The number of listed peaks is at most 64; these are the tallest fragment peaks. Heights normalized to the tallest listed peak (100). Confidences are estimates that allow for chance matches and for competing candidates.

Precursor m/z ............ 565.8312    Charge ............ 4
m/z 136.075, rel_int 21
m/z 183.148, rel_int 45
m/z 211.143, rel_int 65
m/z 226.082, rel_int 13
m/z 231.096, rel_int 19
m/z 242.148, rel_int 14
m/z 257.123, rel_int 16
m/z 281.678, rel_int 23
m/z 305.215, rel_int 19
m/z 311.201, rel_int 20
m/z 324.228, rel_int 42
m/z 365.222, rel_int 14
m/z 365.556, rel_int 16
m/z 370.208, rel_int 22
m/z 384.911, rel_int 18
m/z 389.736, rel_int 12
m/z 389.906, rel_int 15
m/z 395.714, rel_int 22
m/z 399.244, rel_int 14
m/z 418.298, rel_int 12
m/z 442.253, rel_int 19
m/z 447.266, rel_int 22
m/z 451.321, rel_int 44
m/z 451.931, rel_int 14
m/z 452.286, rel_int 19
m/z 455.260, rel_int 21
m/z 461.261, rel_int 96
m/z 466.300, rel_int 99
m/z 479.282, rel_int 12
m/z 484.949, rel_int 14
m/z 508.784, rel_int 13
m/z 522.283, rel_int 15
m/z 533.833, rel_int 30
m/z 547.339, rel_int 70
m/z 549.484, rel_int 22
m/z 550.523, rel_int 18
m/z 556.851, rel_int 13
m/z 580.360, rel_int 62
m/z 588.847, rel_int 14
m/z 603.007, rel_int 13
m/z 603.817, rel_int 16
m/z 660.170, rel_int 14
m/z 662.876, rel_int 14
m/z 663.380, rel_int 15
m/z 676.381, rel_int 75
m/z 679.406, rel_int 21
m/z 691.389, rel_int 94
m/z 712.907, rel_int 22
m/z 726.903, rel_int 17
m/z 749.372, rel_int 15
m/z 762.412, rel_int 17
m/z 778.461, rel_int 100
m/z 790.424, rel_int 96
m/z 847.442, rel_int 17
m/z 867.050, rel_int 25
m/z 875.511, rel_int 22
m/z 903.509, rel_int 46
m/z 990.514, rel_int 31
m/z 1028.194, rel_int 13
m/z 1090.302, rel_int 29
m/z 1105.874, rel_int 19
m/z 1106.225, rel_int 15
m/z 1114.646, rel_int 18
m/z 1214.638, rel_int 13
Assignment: (+304.21)-LEENLPILQQPTEK(+304.21)
Estimated confidence: 99%
PTMs: a TMTpro tag on the N-terminus and a TMTpro tag on K14 | Formula: C89[13C]14H172N20[15N]4O31 | Theoretical neutral mass: 2259.2971 Da | Organism: Homo sapiens | Measured neutral mass: 2259.296 Da
Annotation:
| m/z | ion |
|---|---|
| 778.461 | y4 |
| 790.424 | b4 |
| 676.381 | b3 |
| 547.339 | b2 |
| 580.360 | y2 |
| 903.509 | b5 |
| 451.321 | y1 |
| 324.228 | internal LPI |
| 281.678 | y2-H2O++ |
| 875.511 | a5 |
| 370.208 | internal LQQ |
| 679.406 | y9++ |
| 452.286 | internal PILQ |
| 305.215 | whole tag |
| 508.784 | y6-H2O++ |
| 389.736 | y4++ |
| 418.298 | b1 |

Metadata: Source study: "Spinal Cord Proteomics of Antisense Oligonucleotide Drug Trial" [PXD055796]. Species: Homo sapiens. Experimental condition: run type: fraction series; material: spinal cord tissue; extract: high-pH reversed-phase peptide fraction; fraction: 86. The digest was prepared with trypsin. Acquired on Orbitrap Astral with HCD.